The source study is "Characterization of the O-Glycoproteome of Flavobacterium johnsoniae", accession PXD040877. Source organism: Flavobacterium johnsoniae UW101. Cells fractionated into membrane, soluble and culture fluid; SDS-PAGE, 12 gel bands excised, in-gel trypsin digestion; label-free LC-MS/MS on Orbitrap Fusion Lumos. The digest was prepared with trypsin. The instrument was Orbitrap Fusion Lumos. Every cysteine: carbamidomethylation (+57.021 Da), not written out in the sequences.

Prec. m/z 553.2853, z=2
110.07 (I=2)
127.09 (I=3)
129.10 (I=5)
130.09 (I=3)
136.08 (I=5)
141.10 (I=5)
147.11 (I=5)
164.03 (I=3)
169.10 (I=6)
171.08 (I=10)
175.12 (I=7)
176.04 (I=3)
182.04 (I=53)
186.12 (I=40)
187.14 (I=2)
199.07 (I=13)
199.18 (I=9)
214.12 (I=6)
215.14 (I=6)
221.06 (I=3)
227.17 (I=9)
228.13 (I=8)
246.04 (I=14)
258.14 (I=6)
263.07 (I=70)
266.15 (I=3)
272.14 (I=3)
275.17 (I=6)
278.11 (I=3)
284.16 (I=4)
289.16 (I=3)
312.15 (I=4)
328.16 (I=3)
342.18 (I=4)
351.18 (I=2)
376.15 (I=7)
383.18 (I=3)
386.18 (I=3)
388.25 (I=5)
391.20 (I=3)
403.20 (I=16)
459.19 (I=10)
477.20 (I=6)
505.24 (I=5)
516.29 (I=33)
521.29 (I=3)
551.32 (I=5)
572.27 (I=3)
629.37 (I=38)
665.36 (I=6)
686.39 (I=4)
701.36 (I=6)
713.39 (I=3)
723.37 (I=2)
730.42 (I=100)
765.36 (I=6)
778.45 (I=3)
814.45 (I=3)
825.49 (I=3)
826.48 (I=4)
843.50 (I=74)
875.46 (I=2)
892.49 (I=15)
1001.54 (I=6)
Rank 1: DM[Oxidation]ITLLNNR
Reliability: 0.99
Other possibilities: -
Theoretical neutral mass: 1104.5597 Da
Mass error: -3.3 ppm
Matched intensity: 62%
Backbone bonds with an ion: 7 of 8
From protein: non-specific protein-tyrosine kinase (wzc, A5FN22)
Taxon: Flavobacterium johnsoniae
Order taken from the database: D1-M2
Annotation: 175.12 -> y1; 187.14 -> int. IT-CO; 199.07 -> b2-CH4SO; 199.18 -> int. LL-CO; 215.14 -> int. IT; 227.17 -> int. LL; 228.13 -> int. LN; 263.07 -> b2; 272.14 -> y2-NH3; 289.16 -> y2; 312.15 -> b3-CH4SO; 342.18 -> int. LNN; 376.15 -> b3; 386.18 -> y3-NH3; 403.20 -> y3; 459.19 -> b4-H2O; 477.20 -> b4; 516.29 -> y4; 521.29 -> prec-CH4SO^2+; 572.27 -> b5-H2O; 629.37 -> y5; 713.39 -> y6-NH3; 730.42 -> y6; 825.49 -> y7-H2O; 843.50 -> y7